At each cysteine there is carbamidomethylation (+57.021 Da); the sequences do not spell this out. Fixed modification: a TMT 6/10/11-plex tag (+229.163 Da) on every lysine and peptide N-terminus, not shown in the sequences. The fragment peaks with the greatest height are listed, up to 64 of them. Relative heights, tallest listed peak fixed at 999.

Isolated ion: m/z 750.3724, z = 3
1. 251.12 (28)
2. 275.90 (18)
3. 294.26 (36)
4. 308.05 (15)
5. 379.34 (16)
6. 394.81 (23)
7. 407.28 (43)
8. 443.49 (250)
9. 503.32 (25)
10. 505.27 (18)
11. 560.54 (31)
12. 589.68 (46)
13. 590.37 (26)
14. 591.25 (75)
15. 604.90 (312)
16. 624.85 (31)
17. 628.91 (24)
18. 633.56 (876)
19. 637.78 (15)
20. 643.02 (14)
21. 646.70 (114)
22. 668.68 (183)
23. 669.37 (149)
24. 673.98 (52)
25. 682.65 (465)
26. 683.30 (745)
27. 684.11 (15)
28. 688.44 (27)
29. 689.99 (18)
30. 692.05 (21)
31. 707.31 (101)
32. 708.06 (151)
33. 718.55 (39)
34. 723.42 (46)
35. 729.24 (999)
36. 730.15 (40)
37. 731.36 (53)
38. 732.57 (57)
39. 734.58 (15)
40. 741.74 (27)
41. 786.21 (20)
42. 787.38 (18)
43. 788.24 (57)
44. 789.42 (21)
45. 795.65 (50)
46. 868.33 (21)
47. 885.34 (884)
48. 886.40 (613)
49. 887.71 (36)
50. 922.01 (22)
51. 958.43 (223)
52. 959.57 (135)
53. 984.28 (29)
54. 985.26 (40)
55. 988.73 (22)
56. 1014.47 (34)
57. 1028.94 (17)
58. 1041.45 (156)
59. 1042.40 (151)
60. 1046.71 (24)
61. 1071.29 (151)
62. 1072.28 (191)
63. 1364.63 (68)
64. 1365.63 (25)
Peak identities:
- 505.27: y4
- 788.24: y7 +PGE
- 394.81: y7++
- 885.34: y8 +P
- 443.49: y8++
- 984.28: y9 +V
- 1041.45: y10 +G
- 589.68: y11++ +H
- 646.70: y12++ +L
- 732.57: y14++ +GD
- 503.32: b2 +CI
- 786.21: b5 +GPE
- 958.43: b7 +GD
- 1071.29: b8 +L
- 604.90: b9++ +H
- 633.56: b10++ +G
- 1364.63: b11 +V
- 683.30: b11++
- 731.36: b12++ +P
- 868.33: y8-NH3
- 789.42: y7 iso1
- 886.40: y8 iso1
- 959.57: b7 iso1
- 1365.63: b11 iso1
Best match: CIGPEGDLHGVPPGECAVR
Chance of being right: 0.99
Molecular formula: C92[13C]4H154N27[15N]O30S2
Calculated mass: 2248.0932 Da
Organism: Mus musculus
Observed mass: 2248.095 Da

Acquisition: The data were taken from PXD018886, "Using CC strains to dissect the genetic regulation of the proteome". Origin (species): Mus musculus. Experimental condition: material: liver; strain: Collaborative Cross inbred strains (mixed); mixed: 10 Collaborative Cross mice of both sexes plus pooled reference channel. The proteins were cleaved with trypsin. The fragmentation method was CID, and the measurements were made on Orbitrap Fusion Lumos. Fragment masses are of low resolution, good to about 0.5 m/z.